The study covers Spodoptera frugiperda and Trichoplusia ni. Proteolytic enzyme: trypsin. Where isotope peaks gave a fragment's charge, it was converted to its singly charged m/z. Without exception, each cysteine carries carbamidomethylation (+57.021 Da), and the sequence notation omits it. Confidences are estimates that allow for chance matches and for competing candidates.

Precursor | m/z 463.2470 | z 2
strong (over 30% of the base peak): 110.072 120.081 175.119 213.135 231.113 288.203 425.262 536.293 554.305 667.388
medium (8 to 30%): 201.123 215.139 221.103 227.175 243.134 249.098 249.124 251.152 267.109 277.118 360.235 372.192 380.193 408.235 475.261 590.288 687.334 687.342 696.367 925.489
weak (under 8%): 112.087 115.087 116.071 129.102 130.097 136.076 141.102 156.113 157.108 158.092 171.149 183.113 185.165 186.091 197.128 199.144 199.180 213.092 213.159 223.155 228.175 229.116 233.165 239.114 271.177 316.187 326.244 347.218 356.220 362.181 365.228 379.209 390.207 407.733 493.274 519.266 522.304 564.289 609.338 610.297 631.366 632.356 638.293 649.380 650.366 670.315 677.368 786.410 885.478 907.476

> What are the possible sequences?
(pyro)-QFLEHLR
Certainty: 0.99
Alternative assignments: none

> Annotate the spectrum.
ion	m/z
imm H	110.072
imm R-NH3	112.087
imm F	120.081
y1-H2O	157.108
y1-NH3	158.092
y1	175.119
internal-LE-CO	215.139
internal-HL-CO	223.155
a2	231.113
internal-EH-CO	239.114
internal-LE	243.134
internal-EH-H2O	249.098
internal-HL	251.152
internal-EH	267.109
y2-NH3	271.177
y2	288.203
internal-LEH-H2O	362.181
b3	372.192
internal-LEH	380.193
y6(2+)	407.733
y3-NH3	408.235
y3	425.262
internal-LEHL	493.274
y4-H2O	536.293
y4	554.305
a5	610.297
b5	638.293
y5-H2O	649.380
y5-NH3	650.366
y5	667.388
p	925.489

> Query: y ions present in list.
y1, y2, y3, y4, y5 and y6.